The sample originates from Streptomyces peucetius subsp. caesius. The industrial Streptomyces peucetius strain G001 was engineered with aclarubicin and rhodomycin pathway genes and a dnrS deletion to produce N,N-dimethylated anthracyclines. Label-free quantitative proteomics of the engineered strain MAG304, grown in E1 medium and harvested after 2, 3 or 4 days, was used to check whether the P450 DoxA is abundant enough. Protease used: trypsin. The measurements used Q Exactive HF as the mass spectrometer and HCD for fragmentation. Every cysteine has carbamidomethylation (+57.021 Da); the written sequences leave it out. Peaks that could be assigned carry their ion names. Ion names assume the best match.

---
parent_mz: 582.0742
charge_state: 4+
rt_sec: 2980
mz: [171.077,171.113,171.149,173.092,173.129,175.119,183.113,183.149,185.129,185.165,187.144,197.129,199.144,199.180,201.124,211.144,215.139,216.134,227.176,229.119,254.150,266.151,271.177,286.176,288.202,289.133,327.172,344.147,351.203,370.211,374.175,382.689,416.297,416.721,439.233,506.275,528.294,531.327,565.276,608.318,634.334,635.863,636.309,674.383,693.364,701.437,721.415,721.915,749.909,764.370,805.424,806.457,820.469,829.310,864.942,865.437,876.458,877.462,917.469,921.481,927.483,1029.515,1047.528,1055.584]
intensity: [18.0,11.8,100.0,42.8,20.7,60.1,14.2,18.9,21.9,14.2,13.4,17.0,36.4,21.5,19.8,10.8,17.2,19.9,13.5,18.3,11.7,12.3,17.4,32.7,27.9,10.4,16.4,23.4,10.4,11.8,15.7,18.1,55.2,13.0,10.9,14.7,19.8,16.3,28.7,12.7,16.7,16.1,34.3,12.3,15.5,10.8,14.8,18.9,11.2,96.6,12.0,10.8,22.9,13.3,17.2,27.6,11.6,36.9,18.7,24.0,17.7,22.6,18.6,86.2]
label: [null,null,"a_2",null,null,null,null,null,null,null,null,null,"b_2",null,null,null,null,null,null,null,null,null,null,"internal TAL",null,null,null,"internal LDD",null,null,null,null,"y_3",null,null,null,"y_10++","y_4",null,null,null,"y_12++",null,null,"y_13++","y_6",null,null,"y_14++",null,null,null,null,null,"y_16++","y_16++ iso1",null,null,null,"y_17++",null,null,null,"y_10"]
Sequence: VVTALLDDLDSKPAGEAVDLRK
Conf.: strong
Modified residues: none
Monoisotopic mass: 2324.2587 Da
Precursor error: +3.8 ppm
Matched intensity: 33%
Protein match: Putative cytochrome P450 (cyp0673, Q70AS5)
Protein's organism: Streptomyces peucetius
Measured neutral mass: 2324.268 Da
Residues the ladder does not order: T3-L5, S11-K12, P13-E16, A17-V18, L20-K22